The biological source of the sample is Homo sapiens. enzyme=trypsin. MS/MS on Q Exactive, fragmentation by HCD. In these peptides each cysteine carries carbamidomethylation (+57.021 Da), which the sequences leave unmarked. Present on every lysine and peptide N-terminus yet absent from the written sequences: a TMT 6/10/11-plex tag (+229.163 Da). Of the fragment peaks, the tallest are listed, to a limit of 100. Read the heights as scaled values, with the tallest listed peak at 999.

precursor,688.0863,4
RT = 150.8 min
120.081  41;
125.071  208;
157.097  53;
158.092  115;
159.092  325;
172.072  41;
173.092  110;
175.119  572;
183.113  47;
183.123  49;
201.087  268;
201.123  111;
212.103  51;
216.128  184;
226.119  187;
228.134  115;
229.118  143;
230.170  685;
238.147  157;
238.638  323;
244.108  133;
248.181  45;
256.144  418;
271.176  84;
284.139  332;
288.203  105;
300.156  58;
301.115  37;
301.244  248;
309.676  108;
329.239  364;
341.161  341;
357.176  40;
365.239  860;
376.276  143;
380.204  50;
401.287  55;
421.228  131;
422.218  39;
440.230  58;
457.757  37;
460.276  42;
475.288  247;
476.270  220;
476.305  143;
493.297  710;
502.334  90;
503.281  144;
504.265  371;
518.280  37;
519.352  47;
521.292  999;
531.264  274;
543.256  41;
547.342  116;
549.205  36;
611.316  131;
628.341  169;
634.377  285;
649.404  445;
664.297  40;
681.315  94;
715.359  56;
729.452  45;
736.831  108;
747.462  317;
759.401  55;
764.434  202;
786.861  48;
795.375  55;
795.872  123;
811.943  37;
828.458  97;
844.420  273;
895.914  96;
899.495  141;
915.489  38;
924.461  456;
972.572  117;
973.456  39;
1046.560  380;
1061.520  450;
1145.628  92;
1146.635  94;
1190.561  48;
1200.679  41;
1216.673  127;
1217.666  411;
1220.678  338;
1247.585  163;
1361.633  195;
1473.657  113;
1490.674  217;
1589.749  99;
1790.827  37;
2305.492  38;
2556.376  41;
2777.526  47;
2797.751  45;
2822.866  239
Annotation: 120.081 immonium F, 158.092 y1-NH3+, 159.092 immonium W, 175.119 y1+, 228.134 int. GVA, 230.170 intact tag, 271.176 y2-NH3+, 288.203 y2+, 300.156 int. VAE, 301.115 int. ENG, 341.161 int. PWG, 357.176 int. GVAE, 401.287 y3+, 440.230 int. PWGV, 493.297 a2+, 502.334 y4+, 503.281 b2-H2O+, 504.265 b2-NH3+, 521.292 b2+, 531.264 y8++, 649.404 y5+, 681.315 y11++, 736.831 y12-H2O++, 764.434 y6+, 786.861 y13-NH3++, 795.375 y13++, 844.420 b5-NH3+, 924.461 y7+, 973.456 y17++, 1061.520 y8+, 1190.561 y9+, 1247.585 y10+, 1361.633 y11+, 1473.657 y12-NH3+, 1490.674 y12+, 1589.749 y13+
Proposed peptide: QYPWGVAEVENGEHCDFTILR
Confidence in the match: 0.99
Modifications: only the fixed ones
Matched intensity: 47%
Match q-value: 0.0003
Source protein: Septin-7 (SEPTIN7, Q16181)
Observed mass: 2748.316 Da
Probably co-isolated: VFASLPQVER [z=2] - 476.305 b2+, 547.342 b3+, 628.341 y5+, 634.377 b4+, 747.462 b5+, 828.458 y7+, 899.495 y8+, 972.572 b7+, 1046.560 y9+, 1200.679 b9+